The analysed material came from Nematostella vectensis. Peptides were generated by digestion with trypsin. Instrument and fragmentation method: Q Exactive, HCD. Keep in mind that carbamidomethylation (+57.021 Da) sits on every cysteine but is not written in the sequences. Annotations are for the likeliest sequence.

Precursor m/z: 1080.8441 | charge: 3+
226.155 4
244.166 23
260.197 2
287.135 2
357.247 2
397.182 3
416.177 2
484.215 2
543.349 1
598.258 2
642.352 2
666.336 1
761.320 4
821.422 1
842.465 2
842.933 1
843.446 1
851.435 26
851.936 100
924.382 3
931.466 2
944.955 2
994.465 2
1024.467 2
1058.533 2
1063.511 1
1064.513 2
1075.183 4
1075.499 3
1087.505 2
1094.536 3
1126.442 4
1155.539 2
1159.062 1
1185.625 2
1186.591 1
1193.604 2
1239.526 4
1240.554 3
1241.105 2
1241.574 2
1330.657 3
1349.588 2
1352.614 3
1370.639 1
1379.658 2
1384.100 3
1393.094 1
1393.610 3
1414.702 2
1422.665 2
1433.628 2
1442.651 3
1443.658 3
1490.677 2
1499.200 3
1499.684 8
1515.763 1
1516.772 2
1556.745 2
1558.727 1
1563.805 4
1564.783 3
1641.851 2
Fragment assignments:
244.166	y2
357.247	y3
543.349	y5
931.466	y9
1094.536	y10
1193.604	y11
1330.657	y12
1641.851	y15
821.422	y15(2+)
944.955	y17(2+)
1159.062	y21(2+)
1422.665	y25(2+)
994.465	y26(3+)
397.182	b4
484.215	b5
598.258	b6
761.320	b7
924.382	b8
1126.442	b10
1239.526	b11
1352.614	b12
1024.467	b18(2+)
1155.539	b20(2+)
1241.574	b22(2+)
1349.588	b24(2+)
1393.094	b25(2+)
1442.651	b26(2+)
1499.200	b27(2+)
226.155	y2-H2O
1370.639	y24-NH3(2+)
1384.100	b25-H2O(2+)
1433.628	b26-H2O(2+)
1490.677	b27-NH3(2+)
1075.183	parent-NH3(3+)
What it could be:
#1 SATHSNYYSDIISCPTLHVYGDTDSVIPK | 0.99
PTMs: only the fixed ones | Formula: C142H214N36O49S | Calculated monoisotopic mass: 3239.5081 Da | Precursor error: +0.7 ppm | Explained intensity: 36% | Backbone bonds with an ion: 19 of 28 | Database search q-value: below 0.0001 | Precursor neutral mass: 3239.510 Da | Order not fixed by the main ion series: S1-T3, S9-D10, S13-C14, P15-L17, G21-D22, T23-D24, P28-K29